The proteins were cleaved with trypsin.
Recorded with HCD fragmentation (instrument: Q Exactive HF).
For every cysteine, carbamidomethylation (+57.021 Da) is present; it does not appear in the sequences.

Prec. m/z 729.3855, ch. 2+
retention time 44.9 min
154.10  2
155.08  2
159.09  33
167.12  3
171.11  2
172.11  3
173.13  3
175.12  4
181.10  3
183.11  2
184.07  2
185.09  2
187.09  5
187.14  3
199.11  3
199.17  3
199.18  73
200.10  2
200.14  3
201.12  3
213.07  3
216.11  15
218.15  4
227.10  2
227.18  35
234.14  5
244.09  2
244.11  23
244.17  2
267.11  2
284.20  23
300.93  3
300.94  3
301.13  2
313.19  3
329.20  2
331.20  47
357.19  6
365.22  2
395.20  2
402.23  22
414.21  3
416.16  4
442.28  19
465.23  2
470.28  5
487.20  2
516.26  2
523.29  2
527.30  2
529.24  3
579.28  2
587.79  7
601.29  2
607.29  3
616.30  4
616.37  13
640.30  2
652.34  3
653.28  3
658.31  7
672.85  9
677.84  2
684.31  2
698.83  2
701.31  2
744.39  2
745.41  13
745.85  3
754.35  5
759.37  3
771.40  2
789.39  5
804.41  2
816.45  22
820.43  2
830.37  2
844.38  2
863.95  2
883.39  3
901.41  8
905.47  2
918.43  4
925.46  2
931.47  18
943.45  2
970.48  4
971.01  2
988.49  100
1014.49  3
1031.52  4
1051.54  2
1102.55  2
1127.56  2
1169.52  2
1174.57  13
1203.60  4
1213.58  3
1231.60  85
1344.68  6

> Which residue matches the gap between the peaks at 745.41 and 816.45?
Observed difference: 71.04. Matching residue: alanine (A). Residue mass: 71.04.

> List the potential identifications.
ILGWGDAEK[hydroxyisobutyryl]APSK, 90%

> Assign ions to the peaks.
imm. W at 159.09 | int. LG at 171.11 | int. PS at 185.09 | a2+ at 199.18 | int. GW-CO at 216.11 | b2+ at 227.18 | y2+ at 234.14 | int. GDA at 244.09 | int. GW at 244.11 | b3+ at 284.20 | int. GWG at 301.13 | y3-H2O+ at 313.19 | y3+ at 331.20 | int. LGW at 357.19 | y4+ at 402.23 | int. LGWG at 414.21 | int. GWGD at 416.16 | a4+ at 442.28 | b4+ at 470.28 | b5+ at 527.30 | y10-NH3++ at 579.28 | y10++ at 587.79 | y11-H2O++ at 607.29 | y11++ at 616.30 | y5+ at 616.37 | y12++ at 672.85 | y6+ at 745.41 | y7+ at 816.45 | y8+ at 931.47 | y9-H2O+ at 970.48 | y9+ at 988.49 | b10+ at 1127.56 | y10+ at 1174.57 | y11-H2O+ at 1213.58 | y11+ at 1231.60 | y12+ at 1344.68

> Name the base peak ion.
For m/z 988.49, the assignment is y9+: the last 9 residues (GDAEKAPSK), charge 1+.